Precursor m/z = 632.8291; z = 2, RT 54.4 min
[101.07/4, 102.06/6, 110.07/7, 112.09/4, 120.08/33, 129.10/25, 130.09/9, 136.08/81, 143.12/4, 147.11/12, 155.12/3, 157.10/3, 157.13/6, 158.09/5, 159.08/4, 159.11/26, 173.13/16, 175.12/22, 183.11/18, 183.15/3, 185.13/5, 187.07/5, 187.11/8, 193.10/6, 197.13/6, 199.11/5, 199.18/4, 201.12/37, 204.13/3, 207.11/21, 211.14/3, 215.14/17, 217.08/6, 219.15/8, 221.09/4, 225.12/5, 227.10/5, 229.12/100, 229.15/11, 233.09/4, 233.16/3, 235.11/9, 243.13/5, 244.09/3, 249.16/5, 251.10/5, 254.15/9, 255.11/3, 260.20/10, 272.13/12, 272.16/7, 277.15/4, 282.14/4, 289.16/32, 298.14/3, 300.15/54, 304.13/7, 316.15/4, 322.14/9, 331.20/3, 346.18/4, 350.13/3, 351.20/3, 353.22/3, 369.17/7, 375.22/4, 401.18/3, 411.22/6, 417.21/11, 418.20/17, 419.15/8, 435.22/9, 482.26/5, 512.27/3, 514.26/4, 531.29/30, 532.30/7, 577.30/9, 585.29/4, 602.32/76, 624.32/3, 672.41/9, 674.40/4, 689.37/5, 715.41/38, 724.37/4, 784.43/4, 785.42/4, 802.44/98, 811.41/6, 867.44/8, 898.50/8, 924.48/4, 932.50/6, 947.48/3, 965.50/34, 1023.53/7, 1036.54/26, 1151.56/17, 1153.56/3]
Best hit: LDAYSIALENR, 99%
Mods: none | Formula: C55H89N15O19 | Monoisotopic mass: 1263.6459 Da | Matched intensity: 67% | Backbone bonds with an ion: 10 of 10 | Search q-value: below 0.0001 | Protein match: Biogenesis of lysosome-related organelles complex 1 subunit 2 (Blos2, Q9VTE0) | Position in protein: 133-143 | Taxon: Drosophila melanogaster | Measured neutral mass: 1263.644 Da | Order taken from the database: none
Peak assignments: 102.06 [immonium E], 112.09 [immonium R-NH3], 136.08 [immonium Y], 157.13 [internal-IA-CO], 158.09 [y1-NH3], 159.08 [internal-DA-CO], 175.12 [y1], 185.13 [internal-IA], 187.07 [internal-DA], 201.12 [a2], 207.11 [internal-AY-CO], 215.14 [internal-LE-CO], 225.12 [internal-LE-H2O], 229.12 [b2], 233.09 [internal-YS-H2O], 235.11 [internal-AY], 243.13 [internal-LE], 244.09 [internal-EN], 251.10 [internal-YS], 272.13 [y2-NH3], 272.16 [a3], 282.14 [b3-H2O], 289.16 [y2], 300.15 [b3], 304.13 [internal-AYS-H2O], 322.14 [internal-AYS], 350.13 [internal-DAY], 401.18 [y3-NH3], 418.20 [y3], 435.22 [internal-AYSI], 514.26 [y4-NH3], 531.29 [y4], 585.29 [y5-NH3], 602.32 [y5], 715.41 [y6], 784.43 [y7-H2O], 802.44 [y7], 947.48 [y8-H2O], 965.50 [y8], 1036.54 [y9], 1151.56 [y10]

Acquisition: This one is from Drosophila melanogaster. Peptides were generated by digestion with trypsin. Run on Q Exactive, fragmented with HCD.